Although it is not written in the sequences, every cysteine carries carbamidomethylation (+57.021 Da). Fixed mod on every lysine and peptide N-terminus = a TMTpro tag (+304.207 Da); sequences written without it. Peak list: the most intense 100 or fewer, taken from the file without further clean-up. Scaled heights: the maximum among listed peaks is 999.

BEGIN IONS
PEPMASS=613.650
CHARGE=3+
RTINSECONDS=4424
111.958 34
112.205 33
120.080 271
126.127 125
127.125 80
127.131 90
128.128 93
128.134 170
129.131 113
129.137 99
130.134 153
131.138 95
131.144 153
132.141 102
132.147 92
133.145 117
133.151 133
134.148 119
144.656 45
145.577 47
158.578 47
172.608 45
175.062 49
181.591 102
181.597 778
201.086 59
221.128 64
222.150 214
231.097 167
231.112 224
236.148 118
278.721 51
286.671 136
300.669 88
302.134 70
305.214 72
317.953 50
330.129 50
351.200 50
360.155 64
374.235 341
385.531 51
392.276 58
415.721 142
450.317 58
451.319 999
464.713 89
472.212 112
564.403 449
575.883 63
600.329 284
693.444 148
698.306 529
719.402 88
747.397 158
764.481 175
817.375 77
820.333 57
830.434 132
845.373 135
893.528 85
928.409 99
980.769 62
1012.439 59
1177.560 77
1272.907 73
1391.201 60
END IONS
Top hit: S[Phospho]PEFTEAELK
Posterior probability: 99%
Theoretical neutral mass: 1837.9360 Da | Bond coverage: 8 of 9 | Neutral mass: 1837.928 Da
Fragment matches: {"451.319": "y1 +K", "564.403": "y2 +L", "693.444": "y3 +E", "764.481": "y4 +A", "893.528": "y5 +E", "472.212": "b1 +S[Phospho]", "698.306": "b3 +PE", "845.373": "b4 +F", "374.235": "y4-NH3 2+", "600.329": "b3-H3PO4", "747.397": "b4-H3PO4", "928.409": "b5-H2O", "1177.560": "b8-H3PO4", "817.375": "a4", "201.086": "internal EA", "231.097": "internal TE", "302.134": "internal TEA", "330.129": "internal EAE", "120.080": "imm(F)", "305.214": "whole tag", "126.127": "reporter", "127.125": "reporter", "127.131": "reporter", "128.128": "reporter", "128.134": "reporter", "129.131": "reporter", "129.137": "reporter", "130.134": "reporter", "131.138": "reporter", "131.144": "reporter", "132.141": "reporter", "132.147": "reporter", "133.145": "reporter", "133.151": "reporter", "134.148": "reporter"}

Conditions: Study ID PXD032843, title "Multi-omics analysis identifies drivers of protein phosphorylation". Sample species: Mus musculus. Experimental condition: strain: Collaborative Cross strains (mixed in multiplex); material: heart; treatment: fasted 6 hours; extract: Fe-NTA phosphopeptide enrichment; multiplexed samples: male and female mice of 58 Collaborative Cross strains plus pooled reference. The proteins underwent trypsin digestion. These are HCD spectra.